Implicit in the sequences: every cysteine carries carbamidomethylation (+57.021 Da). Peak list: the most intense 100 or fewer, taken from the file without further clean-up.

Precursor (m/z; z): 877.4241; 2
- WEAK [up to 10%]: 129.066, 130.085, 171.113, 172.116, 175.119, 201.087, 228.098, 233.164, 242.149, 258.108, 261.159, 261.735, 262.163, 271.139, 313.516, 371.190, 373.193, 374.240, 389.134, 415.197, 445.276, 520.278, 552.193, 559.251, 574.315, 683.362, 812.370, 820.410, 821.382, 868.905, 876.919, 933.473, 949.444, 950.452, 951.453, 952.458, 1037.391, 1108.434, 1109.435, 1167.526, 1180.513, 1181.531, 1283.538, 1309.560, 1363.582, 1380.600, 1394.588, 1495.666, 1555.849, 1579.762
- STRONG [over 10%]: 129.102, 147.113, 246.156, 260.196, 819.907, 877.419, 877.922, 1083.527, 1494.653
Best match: DGTDYIRPFDEANIK [99%]
Modified residues: none
Backbone bonds with an ion: 9 of 14
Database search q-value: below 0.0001
Measured neutral mass: 1752.834 Da
Order taken from the database: G2-D4, I6-R7, P8-D10
Fragment matches: [(129.102, "y1-H2O"), (130.085, "y1-NH3"), (147.113, "y1"), (201.087, "internal EA"), (260.196, "y2"), (374.240, "y3"), (389.134, "b4"), (445.276, "y4"), (552.193, "b5"), (574.315, "y5"), (683.362, "y11^2"), (819.907, "y14^2"), (820.410, "y14^2 13C"), (821.382, "b7"), (868.905, "p-NH3^2"), (877.419, "p^2"), (877.922, "p^2 13C"), (933.473, "y8"), (1180.513, "b10"), (1309.560, "b11"), (1363.582, "b12-NH3"), (1380.600, "b12"), (1494.653, "b13"), (1495.666, "b13 13C")]

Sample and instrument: The sample is from Trichoplax sp. H2. Experimental condition: material: whole animals. Proteins were subjected to digestion with trypsin. Mass spectrometer Q Exactive, fragmentation HCD.